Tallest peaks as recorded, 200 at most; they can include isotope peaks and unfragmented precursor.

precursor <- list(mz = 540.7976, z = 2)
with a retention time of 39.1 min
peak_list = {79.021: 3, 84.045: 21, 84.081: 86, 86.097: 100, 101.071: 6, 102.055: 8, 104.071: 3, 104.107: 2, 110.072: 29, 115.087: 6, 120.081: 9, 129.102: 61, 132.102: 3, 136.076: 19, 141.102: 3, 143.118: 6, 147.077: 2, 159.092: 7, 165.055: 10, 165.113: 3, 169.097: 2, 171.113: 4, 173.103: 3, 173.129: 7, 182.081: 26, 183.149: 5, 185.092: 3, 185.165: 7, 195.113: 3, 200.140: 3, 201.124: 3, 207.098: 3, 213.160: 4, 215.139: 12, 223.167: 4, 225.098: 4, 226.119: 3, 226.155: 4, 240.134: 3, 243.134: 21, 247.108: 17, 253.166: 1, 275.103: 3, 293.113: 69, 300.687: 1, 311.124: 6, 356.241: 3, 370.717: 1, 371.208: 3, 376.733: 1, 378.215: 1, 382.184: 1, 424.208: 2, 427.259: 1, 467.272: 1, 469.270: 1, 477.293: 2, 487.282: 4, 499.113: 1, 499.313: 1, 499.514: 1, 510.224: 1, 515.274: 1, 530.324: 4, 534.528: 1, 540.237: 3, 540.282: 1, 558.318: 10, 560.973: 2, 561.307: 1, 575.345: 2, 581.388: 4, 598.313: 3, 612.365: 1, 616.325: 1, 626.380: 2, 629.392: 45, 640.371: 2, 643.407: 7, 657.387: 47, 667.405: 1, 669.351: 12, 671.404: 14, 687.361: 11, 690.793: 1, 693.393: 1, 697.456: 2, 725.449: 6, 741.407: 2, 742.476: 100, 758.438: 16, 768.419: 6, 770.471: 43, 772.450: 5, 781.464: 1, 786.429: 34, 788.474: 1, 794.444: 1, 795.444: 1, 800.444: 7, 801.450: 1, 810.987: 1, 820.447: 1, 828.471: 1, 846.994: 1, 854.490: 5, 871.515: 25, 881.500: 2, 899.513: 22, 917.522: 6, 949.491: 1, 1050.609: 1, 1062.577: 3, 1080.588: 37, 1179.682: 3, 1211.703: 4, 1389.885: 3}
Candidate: RAKMAVIEY [0.99]
Calculated monoisotopic mass: 1079.5798 Da
Share of listed intensity explained: 59%
Bond coverage: 6 of 8
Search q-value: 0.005
Species: Homo sapiens
Measured neutral mass: 1079.581 Da
Fragment assignments: imm(E-H2O) 84.045, imm(K-NH3) 84.081, imm(L/I) 86.097, imm(E) 102.055, imm(Y) 136.076, y1 182.081, y2-H2O 293.113, y2 311.124, b3 356.241, b7-H2O++ 376.733, y3 424.208, b4-H2O 469.270, b4 487.282, a5 530.324, b5 558.318, a6 629.392, b6 657.387, a7 742.476, b7 770.471, a8 871.515, b8-H2O 881.500, b8 899.513, precursor 1080.588

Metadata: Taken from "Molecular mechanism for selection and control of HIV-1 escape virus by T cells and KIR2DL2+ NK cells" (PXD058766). Organisms in this study: Homo sapiens and Human immunodeficiency virus 1. The peptides were measured without protease digestion. The peptides were measured on Q Exactive HF.